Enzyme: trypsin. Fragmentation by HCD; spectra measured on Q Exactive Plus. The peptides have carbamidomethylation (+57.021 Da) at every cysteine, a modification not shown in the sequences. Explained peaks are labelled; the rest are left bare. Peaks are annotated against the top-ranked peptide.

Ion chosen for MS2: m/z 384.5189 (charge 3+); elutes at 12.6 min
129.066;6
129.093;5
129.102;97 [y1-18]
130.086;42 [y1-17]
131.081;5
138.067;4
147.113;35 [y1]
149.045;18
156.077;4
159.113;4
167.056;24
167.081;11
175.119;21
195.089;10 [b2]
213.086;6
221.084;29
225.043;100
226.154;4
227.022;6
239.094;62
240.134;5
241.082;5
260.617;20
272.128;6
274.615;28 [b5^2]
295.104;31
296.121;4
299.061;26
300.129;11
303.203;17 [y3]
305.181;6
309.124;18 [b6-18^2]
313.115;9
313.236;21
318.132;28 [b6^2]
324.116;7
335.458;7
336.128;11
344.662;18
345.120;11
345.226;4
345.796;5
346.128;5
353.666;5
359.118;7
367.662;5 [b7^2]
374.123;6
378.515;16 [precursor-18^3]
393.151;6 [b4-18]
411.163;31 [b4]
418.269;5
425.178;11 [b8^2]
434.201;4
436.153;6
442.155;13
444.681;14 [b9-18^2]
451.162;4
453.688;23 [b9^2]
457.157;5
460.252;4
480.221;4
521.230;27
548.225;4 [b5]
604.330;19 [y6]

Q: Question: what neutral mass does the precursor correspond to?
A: Computed: 1150.535 Da. Method: (m/z − 1.00728) × 3.

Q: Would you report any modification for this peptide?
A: No modification to report.

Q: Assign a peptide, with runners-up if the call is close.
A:
- HGSEHSVDGVK (99%)

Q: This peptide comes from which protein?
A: Carbonic anhydrase 3 (CA3, Q3SZX4), residues 103 to 113.

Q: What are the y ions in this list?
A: y1, y3 and y6.

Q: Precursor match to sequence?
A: Referenced to the computed m/z of 384.5195, the error is -1.6 ppm.